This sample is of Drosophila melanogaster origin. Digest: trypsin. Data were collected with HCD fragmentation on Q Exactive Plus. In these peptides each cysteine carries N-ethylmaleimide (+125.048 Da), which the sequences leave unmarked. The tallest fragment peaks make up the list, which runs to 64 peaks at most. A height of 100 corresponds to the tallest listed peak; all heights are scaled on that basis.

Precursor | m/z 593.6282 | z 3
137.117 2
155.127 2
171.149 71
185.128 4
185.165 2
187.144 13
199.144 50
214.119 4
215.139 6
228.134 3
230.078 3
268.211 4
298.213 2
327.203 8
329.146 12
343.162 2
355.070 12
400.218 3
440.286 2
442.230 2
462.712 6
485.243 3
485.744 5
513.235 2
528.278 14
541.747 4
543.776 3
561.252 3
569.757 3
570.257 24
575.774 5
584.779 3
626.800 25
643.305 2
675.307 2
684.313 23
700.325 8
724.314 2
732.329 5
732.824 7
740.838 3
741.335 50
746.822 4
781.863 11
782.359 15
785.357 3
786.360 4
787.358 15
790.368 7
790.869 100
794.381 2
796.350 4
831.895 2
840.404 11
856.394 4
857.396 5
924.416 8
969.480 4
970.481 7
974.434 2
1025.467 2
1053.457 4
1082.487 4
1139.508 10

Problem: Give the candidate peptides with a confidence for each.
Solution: VVVNDLGGTHSGDGASQR(+10.01) (99%)

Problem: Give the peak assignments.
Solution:
171.15,a2
185.13,y1
199.14,b2
214.12,int(VN)
228.13,int(LGG)
230.08,int(ND)
298.21,b3
329.15,int(VND)
343.16,int(NDL)
400.22,y3
442.23,int(VNDL)
462.71,y9^2
513.24,y10^2
528.28,y5
541.75,y11^2
561.25,y12-18^2
570.26,y12^2
626.80,y13^2
643.31,y6
675.31,y14-18^2
684.31,y14^2
700.33,y7
732.33,y15-18^2
732.82,y15-17^2
741.34,y15^2
781.86,y16-18^2
782.36,y16-17^2
787.36,y8
790.87,y16^2
831.90,y17-17^2
840.40,y17^2
924.42,y9
1025.47,y10
1082.49,y11
1139.51,y12

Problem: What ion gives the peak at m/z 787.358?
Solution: The ion observed at m/z 787.358 is y8. It represents the last 8 residues (SGDGASQR), charge 1+.